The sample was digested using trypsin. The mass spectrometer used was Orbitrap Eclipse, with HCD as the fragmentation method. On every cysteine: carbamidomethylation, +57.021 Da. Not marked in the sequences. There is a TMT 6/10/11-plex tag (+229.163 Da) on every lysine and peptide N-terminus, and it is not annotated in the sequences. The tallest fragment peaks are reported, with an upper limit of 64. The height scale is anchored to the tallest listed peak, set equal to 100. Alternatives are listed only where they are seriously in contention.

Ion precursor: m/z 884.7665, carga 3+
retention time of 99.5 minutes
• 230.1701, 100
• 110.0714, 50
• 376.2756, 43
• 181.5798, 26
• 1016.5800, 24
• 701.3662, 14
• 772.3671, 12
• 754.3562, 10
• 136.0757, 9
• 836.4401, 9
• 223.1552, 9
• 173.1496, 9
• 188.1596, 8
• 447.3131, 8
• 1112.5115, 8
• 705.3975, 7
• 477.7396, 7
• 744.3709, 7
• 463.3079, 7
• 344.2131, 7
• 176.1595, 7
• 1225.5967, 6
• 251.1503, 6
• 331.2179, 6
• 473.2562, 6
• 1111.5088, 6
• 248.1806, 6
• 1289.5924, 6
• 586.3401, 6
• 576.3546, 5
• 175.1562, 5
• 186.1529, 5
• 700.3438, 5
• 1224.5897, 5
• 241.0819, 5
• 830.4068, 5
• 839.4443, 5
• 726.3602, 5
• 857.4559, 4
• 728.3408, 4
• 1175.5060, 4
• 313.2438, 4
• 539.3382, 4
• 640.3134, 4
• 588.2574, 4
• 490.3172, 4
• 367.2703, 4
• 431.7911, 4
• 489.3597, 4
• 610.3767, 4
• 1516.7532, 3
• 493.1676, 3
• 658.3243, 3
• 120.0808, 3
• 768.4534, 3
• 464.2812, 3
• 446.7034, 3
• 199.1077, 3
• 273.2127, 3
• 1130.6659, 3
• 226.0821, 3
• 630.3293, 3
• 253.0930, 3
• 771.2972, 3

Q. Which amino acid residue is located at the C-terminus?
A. Lysine, K.

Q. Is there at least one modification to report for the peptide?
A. Yes, it carries phosphorylation on S6 and oxidation on M7.

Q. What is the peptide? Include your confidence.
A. NEIDES[Phospho]M[Oxidation]EIHLPTIEEAK
Confidence: very high

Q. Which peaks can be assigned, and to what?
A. 376.2756: y_1, 447.3131: y_2, 576.3546: y_3, 705.3975: y_4, 1016.5800: y_7, 344.2131: b_1, 473.2562: b_2, 586.3401: b_3, 701.3662: b_4, 830.4068: b_5, 1175.5060: b_8-H3PO4, 110.0714: H immonium, 230.1701: cleaved tag

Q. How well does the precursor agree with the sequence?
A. A theoretical m/z of 884.7675 puts the error at -1.1 ppm.

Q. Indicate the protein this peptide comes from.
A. Exportin-1, putative (PF3D7_0302900, O77312), residues 926 to 943.

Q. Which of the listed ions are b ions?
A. b1, b2, b3, b4 and b5.

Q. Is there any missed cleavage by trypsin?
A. Missed cleavages: none.